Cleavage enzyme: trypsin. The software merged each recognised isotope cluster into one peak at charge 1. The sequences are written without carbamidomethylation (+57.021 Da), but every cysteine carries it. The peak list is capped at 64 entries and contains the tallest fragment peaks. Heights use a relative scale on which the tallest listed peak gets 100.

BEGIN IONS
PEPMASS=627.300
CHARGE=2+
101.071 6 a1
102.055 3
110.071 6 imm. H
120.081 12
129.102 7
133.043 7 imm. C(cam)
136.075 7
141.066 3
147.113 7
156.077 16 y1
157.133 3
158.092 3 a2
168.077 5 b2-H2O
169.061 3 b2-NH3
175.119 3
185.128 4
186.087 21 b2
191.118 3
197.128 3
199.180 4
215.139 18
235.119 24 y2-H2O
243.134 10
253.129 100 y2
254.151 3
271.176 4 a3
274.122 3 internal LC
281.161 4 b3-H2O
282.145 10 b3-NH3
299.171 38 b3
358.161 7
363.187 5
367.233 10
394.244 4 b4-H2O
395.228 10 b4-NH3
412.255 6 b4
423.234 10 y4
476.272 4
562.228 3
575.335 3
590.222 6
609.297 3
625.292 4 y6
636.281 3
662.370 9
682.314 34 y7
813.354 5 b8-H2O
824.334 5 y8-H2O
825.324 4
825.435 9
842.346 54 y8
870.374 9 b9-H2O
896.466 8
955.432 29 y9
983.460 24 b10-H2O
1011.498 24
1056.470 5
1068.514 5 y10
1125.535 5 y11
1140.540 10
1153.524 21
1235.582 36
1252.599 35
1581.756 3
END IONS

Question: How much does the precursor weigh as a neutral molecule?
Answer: Multiplying (m/z − 1.00728) by 2 gives a neutral mass of 1252.585 Da.

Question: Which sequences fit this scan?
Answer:
1) QGLLCGSDGLPH (confidence 0.99)

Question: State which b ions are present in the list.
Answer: b2, b3 and b4.